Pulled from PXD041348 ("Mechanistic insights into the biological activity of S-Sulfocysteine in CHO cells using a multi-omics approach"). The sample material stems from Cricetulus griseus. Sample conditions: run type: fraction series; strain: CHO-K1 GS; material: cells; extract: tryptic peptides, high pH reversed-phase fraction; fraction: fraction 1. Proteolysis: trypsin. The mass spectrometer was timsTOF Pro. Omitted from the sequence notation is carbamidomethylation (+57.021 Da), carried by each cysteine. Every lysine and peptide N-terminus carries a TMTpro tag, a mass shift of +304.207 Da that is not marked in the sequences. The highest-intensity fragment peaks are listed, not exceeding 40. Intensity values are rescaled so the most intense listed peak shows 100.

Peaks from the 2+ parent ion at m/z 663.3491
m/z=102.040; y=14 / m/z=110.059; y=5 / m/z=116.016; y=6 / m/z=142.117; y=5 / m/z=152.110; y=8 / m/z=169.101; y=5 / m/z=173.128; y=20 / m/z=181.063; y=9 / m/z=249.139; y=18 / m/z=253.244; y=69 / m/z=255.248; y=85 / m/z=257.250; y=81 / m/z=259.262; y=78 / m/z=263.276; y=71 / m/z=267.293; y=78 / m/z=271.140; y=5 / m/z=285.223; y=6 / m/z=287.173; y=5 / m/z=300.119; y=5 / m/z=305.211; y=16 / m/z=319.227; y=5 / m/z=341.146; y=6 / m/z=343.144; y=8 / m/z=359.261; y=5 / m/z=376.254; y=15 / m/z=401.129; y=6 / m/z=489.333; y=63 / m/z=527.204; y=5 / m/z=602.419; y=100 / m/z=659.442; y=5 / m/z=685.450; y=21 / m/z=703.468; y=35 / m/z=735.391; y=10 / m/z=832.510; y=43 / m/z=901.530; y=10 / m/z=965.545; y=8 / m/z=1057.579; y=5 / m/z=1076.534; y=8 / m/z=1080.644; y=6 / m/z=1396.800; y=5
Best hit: ALLTECTVD
Posterior probability: 95%
Chemical formula: C50[13C]7H97N11[15N]2O20S; Calculated mass: 1324.6869 Da; Mass error: -2.5 ppm; Share of listed intensity explained: 29%; Bond coverage: 5 of 8; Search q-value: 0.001; Stretches of unproven order: C6-D9
Annotated peaks: 376.254 (b1); 489.333 (b2); 602.419 (b3); 685.450 (b4-H2O); 703.468 (b4); 832.510 (b5)